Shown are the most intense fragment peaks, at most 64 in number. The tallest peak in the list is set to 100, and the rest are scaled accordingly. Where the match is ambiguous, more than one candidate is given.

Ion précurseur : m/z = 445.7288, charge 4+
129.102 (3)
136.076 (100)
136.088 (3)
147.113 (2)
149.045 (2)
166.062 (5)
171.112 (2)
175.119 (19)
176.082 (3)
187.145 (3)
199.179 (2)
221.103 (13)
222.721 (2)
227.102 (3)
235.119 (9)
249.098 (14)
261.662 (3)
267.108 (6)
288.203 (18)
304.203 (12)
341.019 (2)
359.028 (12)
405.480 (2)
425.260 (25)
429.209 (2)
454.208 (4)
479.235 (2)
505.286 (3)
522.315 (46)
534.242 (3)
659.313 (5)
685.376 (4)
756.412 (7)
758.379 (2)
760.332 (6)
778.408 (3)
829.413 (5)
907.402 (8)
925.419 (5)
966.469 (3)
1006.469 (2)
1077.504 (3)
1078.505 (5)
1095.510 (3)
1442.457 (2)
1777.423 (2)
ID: EHERPEFVAYPHLR
Reliability: 0.99
Mods: none
Molecular formula: C81H118N24O22
Calculated mass: 1778.8853 Da
Mass error: +0.5 ppm
Share of listed intensity explained: 76%
Bonds covered: 8 of 13
Neutral mass: 1778.886 Da
Order taken from the database: E1-H2, E3-F7
Ions assigned: 136.076 Imm-Y | 171.112 internal-VA | 175.119 y1 | 227.102 internal-PE | 235.119 internal-PH | 249.098 b2-H2O | 261.662 y4(2+) | 267.108 b2 | 288.203 y2 | 425.260 y3 | 454.208 b7-H2O(2+) | 505.286 y4-NH3 | 522.315 y4 | 534.242 b4-H2O | 685.376 y5 | 756.412 y6 | 760.332 b6-H2O | 907.402 b7-H2O | 925.419 b7 | 1006.469 b8-H2O | 1077.504 b9-H2O | 1078.505 b9-NH3 | 1095.510 b9

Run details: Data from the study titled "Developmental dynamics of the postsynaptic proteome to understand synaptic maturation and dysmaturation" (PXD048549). Species listed for the study: Callithrix jacchus and Mus musculus. Sample details: health: normal; time: adult; extract: postsynaptic density fraction. Digestion: trypsin. Spectra were recorded on Q Exactive HF-X using HCD fragmentation.